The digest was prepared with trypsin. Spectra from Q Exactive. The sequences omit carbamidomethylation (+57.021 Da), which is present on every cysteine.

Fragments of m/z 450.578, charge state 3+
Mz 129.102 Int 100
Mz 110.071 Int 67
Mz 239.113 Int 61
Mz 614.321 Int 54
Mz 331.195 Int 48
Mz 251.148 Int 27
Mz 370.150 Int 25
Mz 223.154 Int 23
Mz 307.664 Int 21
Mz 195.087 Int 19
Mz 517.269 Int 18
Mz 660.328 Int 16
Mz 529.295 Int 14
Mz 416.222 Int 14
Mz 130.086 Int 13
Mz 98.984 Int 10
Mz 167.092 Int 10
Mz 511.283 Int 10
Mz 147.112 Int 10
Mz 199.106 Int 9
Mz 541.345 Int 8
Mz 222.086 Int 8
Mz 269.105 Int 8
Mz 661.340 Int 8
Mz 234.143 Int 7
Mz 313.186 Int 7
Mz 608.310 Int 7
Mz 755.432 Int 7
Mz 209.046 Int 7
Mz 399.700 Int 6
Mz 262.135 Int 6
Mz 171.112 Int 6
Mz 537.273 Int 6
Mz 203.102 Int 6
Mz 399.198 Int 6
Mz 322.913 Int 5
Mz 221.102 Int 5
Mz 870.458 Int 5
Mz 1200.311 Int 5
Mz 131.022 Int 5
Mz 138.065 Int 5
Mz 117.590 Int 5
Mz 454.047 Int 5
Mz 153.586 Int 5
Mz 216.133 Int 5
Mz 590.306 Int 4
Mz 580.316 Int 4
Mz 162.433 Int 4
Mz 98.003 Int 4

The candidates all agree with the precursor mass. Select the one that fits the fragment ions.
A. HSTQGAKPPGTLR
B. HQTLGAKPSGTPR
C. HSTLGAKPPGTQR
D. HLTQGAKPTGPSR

Answer: D, HLTQGAKPTGPSR.

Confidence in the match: very strong
What each peak is:
* 110.071 = Imm-H
* 614.321 = y6
* 251.148 = b2
* 223.154 = a2
* 307.664 = y6++
* 517.269 = y5
* 416.222 = y4
* 608.310 = b6
* 537.273 = b5
* 399.198 = y4-NH3
* 590.306 = b6-H2O
* 580.316 = a6